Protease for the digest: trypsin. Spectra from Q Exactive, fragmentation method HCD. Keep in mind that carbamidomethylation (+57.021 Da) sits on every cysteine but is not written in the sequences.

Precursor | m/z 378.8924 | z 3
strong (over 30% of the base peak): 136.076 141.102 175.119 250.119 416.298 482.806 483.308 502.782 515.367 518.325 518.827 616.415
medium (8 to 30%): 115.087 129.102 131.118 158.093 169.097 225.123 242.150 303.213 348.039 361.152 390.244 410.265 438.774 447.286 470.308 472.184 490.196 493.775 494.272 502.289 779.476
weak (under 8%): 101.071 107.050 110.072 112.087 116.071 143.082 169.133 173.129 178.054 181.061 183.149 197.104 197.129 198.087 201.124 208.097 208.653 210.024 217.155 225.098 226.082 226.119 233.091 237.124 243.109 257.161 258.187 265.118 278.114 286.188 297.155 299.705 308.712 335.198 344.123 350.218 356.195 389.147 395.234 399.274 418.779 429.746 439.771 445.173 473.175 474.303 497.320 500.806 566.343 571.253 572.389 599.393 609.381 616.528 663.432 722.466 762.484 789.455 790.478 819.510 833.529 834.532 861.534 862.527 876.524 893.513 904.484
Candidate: LQNYTVLKR
Posterior probability: 0.99
Runners-up: none
Elemental formula: C51H87N15O14 | Cleavages seen: 7 of 8 | Observed mass: 1133.655 Da
Ion assignments: [(101.07, "imm(Q)"), (112.09, "imm(R-NH3)"), (136.08, "imm(Y)"), (158.09, "y1-NH3"), (175.12, "y1"), (208.65, "y3^2"), (225.12, "b2-NH3"), (242.15, "b2"), (258.19, "y4^2"), (286.19, "y2-NH3"), (299.71, "y5-H2O^2"), (303.21, "y2"), (308.71, "y5^2"), (356.20, "b3"), (390.24, "y6^2"), (399.27, "y3-NH3"), (416.30, "y3"), (502.29, "y8-H2O^2"), (502.78, "y8-NH3^2"), (515.37, "y4"), (599.39, "y5-NH3"), (616.42, "y5"), (779.48, "y6"), (893.51, "y7")]